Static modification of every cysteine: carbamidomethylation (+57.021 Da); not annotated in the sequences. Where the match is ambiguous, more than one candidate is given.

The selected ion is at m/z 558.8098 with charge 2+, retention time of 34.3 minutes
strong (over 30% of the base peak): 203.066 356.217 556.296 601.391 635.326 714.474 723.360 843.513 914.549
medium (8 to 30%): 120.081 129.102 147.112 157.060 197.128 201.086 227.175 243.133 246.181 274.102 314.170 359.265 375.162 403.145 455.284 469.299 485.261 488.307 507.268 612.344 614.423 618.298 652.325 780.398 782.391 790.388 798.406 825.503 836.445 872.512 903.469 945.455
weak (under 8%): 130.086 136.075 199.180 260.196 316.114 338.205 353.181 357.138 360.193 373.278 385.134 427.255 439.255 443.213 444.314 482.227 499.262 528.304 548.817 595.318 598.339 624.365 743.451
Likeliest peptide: SDAEILEIVK [99%]
PTMs: none; Mass error: -2.1 ppm; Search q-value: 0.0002; Observed mass: 1115.605 Da
Assigned peaks:
m/z 129.102: y1-H2O
m/z 130.086: y1-NH3
m/z 147.112: y1
m/z 199.180: int. IL-CO
m/z 201.086: int. AE
m/z 203.066: b2
m/z 227.175: int. IL
m/z 243.133: int. EI
m/z 246.181: y2
m/z 274.102: b3
m/z 314.170: int. AEI
m/z 316.114: int. DAE
m/z 338.205: int. EIL-H2O
m/z 356.217: int. EIL
m/z 359.265: y3
m/z 385.134: b4-H2O
m/z 403.145: b4
m/z 427.255: int. AEIL
m/z 455.284: int. LEIV
m/z 469.299: int. ILEI
m/z 485.261: int. EILE
m/z 488.307: y4
m/z 601.391: y5
m/z 714.474: y6
m/z 825.503: y7-H2O
m/z 843.513: y7
m/z 914.549: y8

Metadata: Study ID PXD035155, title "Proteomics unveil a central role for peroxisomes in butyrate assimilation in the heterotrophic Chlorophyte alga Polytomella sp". The material is from Polytomella sp. SAG 198.80. The sample: strain: SAG 198.80; material: cells; medium: HBP medium with butyrate (1 gC/L); time: exponential growth phase. Protease for the digest: trypsin. Instrument: Q Exactive HF.